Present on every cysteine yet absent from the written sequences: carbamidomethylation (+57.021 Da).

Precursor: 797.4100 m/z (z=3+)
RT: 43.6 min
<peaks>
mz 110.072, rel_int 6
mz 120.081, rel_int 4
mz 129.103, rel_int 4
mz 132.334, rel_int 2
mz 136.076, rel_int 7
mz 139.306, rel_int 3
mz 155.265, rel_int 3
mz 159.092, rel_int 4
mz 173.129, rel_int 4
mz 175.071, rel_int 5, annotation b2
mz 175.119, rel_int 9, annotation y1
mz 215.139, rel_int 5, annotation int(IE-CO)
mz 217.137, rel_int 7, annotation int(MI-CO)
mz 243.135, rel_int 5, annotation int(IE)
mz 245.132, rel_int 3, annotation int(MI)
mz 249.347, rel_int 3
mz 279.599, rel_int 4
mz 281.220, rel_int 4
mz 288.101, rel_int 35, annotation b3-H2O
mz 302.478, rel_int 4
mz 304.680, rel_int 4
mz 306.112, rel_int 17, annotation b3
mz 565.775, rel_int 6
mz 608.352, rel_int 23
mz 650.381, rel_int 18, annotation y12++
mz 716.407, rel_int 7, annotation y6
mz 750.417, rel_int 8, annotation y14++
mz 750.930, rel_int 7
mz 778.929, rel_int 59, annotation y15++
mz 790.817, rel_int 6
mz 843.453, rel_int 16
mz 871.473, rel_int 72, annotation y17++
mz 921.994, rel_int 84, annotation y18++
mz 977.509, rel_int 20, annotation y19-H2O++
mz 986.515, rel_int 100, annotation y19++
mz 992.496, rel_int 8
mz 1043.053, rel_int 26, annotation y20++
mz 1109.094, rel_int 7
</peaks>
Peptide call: SSMIETGQGAEGGLSLRVQNSLR
Match confidence: fairly confident
Mods: none
Bond coverage: 10 of 22
From protein: Regulator of G-protein signaling 3 (RGS3, P49796)
Observed mass: 2389.208 Da

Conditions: The biological source of the sample is Homo sapiens. The sample was digested using trypsin. The data were collected using HCD fragmentation.